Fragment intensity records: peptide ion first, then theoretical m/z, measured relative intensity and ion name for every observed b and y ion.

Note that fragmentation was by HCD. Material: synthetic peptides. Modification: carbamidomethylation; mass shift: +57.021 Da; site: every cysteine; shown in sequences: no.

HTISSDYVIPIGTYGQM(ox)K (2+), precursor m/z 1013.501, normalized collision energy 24
147.1128, 40 y1
239.1139, 262 b2
294.1482, 54 y2
352.1979, 66 b3
439.2299, 61 b4
479.2282, 93 y4
526.2620, 54 b5
641.2889, 172 b6
642.2916, 58 y5
800.3607, 146 y7
804.3522, 118 b7
903.4207, 221 b8
1010.4976, 999 y9
1016.5048, 789 b9
1123.5817, 214 y10
1222.6500, 88 y11
1226.6416, 69 b11
1385.7134, 66 y12
1500.7402, 55 y13
1674.8043, 73 y15
1787.8884, 73 y16

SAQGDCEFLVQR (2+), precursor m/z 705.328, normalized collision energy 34
159.0764, 213 b2
175.1190, 218 y1
287.1350, 48 b3
303.1775, 297 y2
402.2459, 310 y3
459.1834, 15 b5
515.3300, 301 y4
662.3984, 384 y5
791.4410, 207 y6
951.4717, 474 y7
1066.4987, 233 y8
1123.5200, 999 y9
1251.5786, 111 y10

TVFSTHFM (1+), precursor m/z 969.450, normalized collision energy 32
201.1234, 299 b2
297.1267, 146 y2
348.1918, 205 b3
434.1856, 999 y3
435.2238, 56 b4
535.2333, 251 y4
536.2715, 46 b5
622.2654, 226 y5
673.3304, 541 b6
769.3338, 226 y6
820.3988, 344 b7

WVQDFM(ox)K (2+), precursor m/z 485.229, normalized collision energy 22
147.1128, 43 y1
286.1550, 388 b2
294.1482, 31 y2
342.6547, 19 y5^2
392.1889, 14 y6^2
414.2136, 47 b3
441.2166, 73 y3
529.2405, 16 b4
556.2436, 157 y4
676.3090, 7 b5
684.3021, 999 y5
783.3705, 266 y6
823.3444, 16 b6

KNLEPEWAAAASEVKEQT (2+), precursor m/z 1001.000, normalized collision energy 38
120.0655, 179 y1
243.1452, 631 b2
248.1241, 238 y2
356.2292, 420 b3
377.1667, 97 y3
485.2718, 867 b4
505.2617, 999 y4
520.2640, 312 b9^2
555.7825, 172 b10^2
591.3011, 44 b11^2
604.3301, 269 y5
711.3672, 274 b6
733.3727, 44 y6
820.4047, 120 y7
891.4418, 91 y8
897.4465, 214 b7
962.4789, 60 y9
968.4836, 317 b8
1033.5160, 55 y10
1039.5208, 253 b9
1104.5531, 53 y11
1110.5579, 126 b10
1181.5950, 68 b11
1397.6696, 113 b13

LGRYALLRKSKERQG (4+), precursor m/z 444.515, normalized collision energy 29
171.1128, 23 b2
352.6879, 19 y6^2
360.1990, 46 y3
367.8878, 20 y9^3
416.7354, 20 y7^2
429.2615, 27 y11^3
429.6067, 137 b11^3
483.6159, 16 y12^3
489.2416, 114 y4
494.7859, 25 y8^2
524.6546, 19 b13^3
535.6497, 47 y13^3
536.3429, 61 b9^2
551.3280, 181 y9^2
554.6568, 999 y14^3
561.3143, 78 b5
567.3408, 17 b14^3
607.8701, 136 y10^2
643.3886, 40 y11^2
643.9064, 38 b11^2
724.9202, 35 y12^2

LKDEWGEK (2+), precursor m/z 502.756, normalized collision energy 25
147.1128, 65 y1
242.1863, 185 b2
276.1554, 13 y2
333.1768, 49 y3
357.2133, 39 b3
446.2140, 474 y7^2
486.2558, 29 b4
519.2562, 97 y4
648.2988, 80 y5
672.3351, 17 b5
729.3566, 10 b6
763.3257, 999 y6
858.3992, 59 b7
891.4207, 135 y7

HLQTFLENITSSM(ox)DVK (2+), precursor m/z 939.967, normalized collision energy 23
147.1128, 189 y1
246.1812, 322 y2
251.1503, 999 b2
379.2088, 183 b3
627.3250, 131 b5
682.3076, 105 y6
740.4090, 140 b6
783.3553, 178 y7
1096.5786, 107 b9
1197.6262, 95 b10
1252.6089, 146 y11